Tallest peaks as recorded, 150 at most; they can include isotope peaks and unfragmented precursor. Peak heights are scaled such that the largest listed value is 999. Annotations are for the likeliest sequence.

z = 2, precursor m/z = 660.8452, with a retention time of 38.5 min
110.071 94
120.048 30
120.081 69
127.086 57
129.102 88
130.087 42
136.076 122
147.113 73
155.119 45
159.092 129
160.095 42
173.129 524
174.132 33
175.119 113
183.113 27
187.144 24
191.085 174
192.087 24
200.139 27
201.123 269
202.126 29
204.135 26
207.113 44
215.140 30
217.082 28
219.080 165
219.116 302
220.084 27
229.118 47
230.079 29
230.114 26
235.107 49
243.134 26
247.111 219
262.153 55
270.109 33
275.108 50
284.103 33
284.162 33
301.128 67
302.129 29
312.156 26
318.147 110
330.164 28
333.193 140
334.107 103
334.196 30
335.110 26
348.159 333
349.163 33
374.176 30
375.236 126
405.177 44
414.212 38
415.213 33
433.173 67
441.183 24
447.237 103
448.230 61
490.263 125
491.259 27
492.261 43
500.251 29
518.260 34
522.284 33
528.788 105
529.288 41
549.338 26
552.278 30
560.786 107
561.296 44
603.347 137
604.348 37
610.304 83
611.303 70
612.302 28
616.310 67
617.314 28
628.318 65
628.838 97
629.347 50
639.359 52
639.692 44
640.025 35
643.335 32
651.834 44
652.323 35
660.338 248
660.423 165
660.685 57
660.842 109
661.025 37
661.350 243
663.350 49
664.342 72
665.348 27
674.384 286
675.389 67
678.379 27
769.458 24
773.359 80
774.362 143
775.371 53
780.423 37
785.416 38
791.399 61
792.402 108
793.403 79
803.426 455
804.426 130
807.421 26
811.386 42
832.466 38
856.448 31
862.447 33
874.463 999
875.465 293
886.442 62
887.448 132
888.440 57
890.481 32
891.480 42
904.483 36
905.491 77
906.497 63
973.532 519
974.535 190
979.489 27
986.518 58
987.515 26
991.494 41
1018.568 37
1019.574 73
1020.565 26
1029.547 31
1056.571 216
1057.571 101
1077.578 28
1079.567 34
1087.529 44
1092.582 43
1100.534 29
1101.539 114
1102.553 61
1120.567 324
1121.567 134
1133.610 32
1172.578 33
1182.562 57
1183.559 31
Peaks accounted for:
- 175.119: y(1)+
- 262.153: y(2)+
- 375.236: y(3)+
- 490.263: y(4)+
- 603.347: y(5)+
- 674.384: y(6)+
- 803.426: y(7)+
- 874.463: y(8)+
- 973.532: y(9)+
- 1120.567: y(10)+
- 560.786: y(10)++
- 201.123: b(2)+
- 348.159: b(3)+
- 518.260: b(5)+
- 785.416: y(7)-H2O+
- 856.448: y(8)-H2O+
- 1056.571: y(10)-CH4SO+
- 528.788: y(10)-CH4SO++
- 552.278: y(10)-NH3++
- 183.113: b(2)-H2O+
- 284.162: b(3)-CH4SO+
- 500.251: b(5)-H2O+
- 173.129: a(2)+
- 651.834: precursor-H2O++
- 660.842: precursor++
- 219.116: internal VM[Oxidation]-CO
- 229.118: internal LD
- 247.111: internal VM[Oxidation]
- 318.147: internal M[Oxidation]VA
- 174.132: a(2)+ isotope
- 202.126: b(2)+ isotope
- 349.163: b(3)+ isotope
- 529.288: y(10)-CH4SO++ isotope
- 604.348: y(5)+ isotope
- 675.389: y(6)+ isotope
- 804.426: y(7)+ isotope
- 875.465: y(8)+ isotope
- 974.535: y(9)+ isotope
- 1057.571: y(10)-CH4SO+ isotope
- 1121.567: y(10)+ isotope
Putative peptide: TVM[Oxidation]VAEALDISR (0.99)
PTMs: oxidation on M3; Elemental formula: C55H97N15O20S; Matched intensity: 52%; Cleavages seen: 10 of 11; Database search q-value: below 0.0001; Residues whose order the peaks leave open: T1-V2
Another precursor seems to contribute: M[Oxidation]ADVIYYNWK (2+, m/z 659.81): y(1)+ 147.113, b(2)+ 219.080, y(2)+ 333.193, b(3)+ 334.107, b(4)+ 433.173, y(3)+ 447.237, y(5)+ 773.359, y(6)+ 886.442

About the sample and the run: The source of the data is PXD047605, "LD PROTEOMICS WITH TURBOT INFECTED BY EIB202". Source organism: Scophthalmus maximus. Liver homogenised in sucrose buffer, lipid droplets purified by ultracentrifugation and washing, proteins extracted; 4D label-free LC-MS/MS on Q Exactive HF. The sample: material: liver lipid droplets; time: 48 hours post-injection; treatment: PBS injection (control). Digestion of the proteins employed trypsin. Acquisition details: instrument Q Exactive HF, fragmentation HCD.